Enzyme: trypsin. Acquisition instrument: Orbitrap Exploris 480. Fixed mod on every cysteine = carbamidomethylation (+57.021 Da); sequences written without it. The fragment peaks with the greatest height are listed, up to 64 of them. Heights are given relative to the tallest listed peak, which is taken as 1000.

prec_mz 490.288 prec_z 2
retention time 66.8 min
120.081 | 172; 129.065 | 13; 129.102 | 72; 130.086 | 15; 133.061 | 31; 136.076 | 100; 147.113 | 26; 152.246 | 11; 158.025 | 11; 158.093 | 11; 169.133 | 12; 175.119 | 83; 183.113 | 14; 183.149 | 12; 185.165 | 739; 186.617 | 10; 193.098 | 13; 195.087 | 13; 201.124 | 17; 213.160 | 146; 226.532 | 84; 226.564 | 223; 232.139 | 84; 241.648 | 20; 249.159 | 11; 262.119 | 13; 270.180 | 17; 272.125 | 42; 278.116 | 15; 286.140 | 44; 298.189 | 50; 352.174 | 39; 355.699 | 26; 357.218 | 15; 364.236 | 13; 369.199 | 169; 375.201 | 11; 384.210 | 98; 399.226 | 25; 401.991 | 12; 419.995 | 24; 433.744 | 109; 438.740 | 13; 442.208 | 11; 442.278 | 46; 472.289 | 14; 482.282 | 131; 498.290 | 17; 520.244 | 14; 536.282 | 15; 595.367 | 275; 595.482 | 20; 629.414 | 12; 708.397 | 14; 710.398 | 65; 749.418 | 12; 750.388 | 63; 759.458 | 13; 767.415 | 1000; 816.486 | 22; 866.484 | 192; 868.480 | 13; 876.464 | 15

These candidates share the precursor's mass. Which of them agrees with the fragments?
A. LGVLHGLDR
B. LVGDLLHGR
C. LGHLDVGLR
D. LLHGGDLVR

B: LVGDLLHGR. For the b and y ions, the match counts are 6 for A, 16 for B, 4 for C and 4 for D.

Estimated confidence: high, 99%
Peak annotations:
mz,ion
175.12,y1 +R
232.14,y2 +G
369.20,y3 +H
482.28,y4 +L
241.65,y4^2
595.37,y5 +L
298.19,y5^2
710.40,y6 +D
355.70,y6^2
767.42,y7 +G
384.21,y7^2
866.48,y8 +V
433.74,y8^2
213.16,b2 +LV
270.18,b3 +G
498.29,b5 +DL
158.09,y1-NH3
352.17,y3-NH3
749.42,y7-H2O
750.39,y7-NH3
375.20,y7-H2O^2
185.17,a2
195.09,internal-HG
272.13,internal-VGD
286.14,internal-GDL
364.24,internal-LLH
399.23,internal-GDLL